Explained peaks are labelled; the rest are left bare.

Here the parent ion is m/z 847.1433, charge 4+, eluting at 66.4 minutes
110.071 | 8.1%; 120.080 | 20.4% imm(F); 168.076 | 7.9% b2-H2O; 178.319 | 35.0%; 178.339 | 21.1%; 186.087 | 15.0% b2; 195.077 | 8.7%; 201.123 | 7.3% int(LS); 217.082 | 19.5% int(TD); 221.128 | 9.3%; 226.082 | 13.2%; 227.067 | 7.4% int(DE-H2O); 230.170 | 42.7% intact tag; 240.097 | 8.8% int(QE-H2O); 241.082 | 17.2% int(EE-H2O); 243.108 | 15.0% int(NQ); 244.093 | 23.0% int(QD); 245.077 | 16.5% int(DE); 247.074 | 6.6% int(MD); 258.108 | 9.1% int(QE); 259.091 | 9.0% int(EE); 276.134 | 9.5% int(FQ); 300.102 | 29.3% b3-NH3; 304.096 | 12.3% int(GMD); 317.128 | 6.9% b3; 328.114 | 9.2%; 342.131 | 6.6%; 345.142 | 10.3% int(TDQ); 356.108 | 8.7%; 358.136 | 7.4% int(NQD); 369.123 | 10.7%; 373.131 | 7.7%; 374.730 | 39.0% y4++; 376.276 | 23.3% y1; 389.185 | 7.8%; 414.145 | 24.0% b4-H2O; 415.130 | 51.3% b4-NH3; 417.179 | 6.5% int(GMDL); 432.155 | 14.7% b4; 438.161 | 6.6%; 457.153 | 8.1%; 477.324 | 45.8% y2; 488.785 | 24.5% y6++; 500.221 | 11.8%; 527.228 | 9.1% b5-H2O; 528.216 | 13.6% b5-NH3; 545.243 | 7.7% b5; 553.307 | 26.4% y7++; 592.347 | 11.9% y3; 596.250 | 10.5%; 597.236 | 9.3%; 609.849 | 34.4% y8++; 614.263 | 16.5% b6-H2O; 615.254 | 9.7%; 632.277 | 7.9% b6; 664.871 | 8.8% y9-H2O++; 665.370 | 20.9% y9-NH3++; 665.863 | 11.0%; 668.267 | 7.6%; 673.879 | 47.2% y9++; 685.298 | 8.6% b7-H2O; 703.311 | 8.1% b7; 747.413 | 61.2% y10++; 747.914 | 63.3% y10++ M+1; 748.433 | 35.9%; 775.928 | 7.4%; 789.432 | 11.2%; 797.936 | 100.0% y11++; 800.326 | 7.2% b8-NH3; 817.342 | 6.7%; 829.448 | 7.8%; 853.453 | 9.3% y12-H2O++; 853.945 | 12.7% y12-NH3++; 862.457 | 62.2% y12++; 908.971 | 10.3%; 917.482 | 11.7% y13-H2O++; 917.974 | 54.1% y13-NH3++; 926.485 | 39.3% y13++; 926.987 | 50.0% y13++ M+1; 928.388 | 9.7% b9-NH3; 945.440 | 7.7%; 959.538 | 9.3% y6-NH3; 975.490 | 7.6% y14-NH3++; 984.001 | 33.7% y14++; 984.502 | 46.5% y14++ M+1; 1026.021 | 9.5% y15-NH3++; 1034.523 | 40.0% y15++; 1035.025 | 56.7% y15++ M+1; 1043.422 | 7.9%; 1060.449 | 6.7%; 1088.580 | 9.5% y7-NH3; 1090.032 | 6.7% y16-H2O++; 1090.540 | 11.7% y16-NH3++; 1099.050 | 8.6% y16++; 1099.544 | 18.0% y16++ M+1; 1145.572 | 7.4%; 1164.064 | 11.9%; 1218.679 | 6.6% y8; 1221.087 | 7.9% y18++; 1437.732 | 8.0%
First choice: QGMDLSANQDEETDQETFQLEIDRDTK[TMT6plex]
Certainty: 0.99
Modifications: a TMT 6/10/11-plex tag on K27
Monoisotopic mass: 3384.5466 Da
Precursor mass error: -0.7 ppm
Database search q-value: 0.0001
Neutral mass: 3384.544 Da
Residues the ladder does not order: Q1-G2, N8-Q9, D10-E11, I22-D23

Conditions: In terms of species, the sample is from Homo sapiens. Experimental condition: material: cultured cells. Proteins were cut into peptides with trypsin. Fragmentation by HCD; spectra measured on Orbitrap Fusion Lumos.